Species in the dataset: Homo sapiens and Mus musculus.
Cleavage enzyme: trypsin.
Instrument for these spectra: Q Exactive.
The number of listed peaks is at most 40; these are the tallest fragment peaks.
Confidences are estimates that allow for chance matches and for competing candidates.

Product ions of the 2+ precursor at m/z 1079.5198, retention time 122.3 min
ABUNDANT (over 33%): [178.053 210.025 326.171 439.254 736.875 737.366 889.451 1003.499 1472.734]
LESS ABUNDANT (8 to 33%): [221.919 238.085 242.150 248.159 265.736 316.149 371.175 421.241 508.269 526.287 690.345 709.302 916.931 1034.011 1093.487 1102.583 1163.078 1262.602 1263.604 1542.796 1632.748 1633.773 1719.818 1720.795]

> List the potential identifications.
[-17.0265]-QLTLSC[+57.0215]PLC[+57.0215]VNPVC[+57.0215]RETK
Confidence: very likely, 90%

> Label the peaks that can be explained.
y2 248.159 | b3 326.171 | internal C[+57.0215]PL 371.175 | b4-H2O 421.241 | b4 439.254 | b5-H2O 508.269 | b5 526.287 | y12++ 736.875 | y7 889.451 | y15++ 916.931 | y8 1003.499 | y9 1102.583 | y10 1262.602 | y10 13C 1263.604 | y12 1472.734 | y13 1632.748 | y14 1719.818

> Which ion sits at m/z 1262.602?
What appears at m/z 1262.602 is y10, namely the last 10 residues (CVNPVCRETK), charge 1+.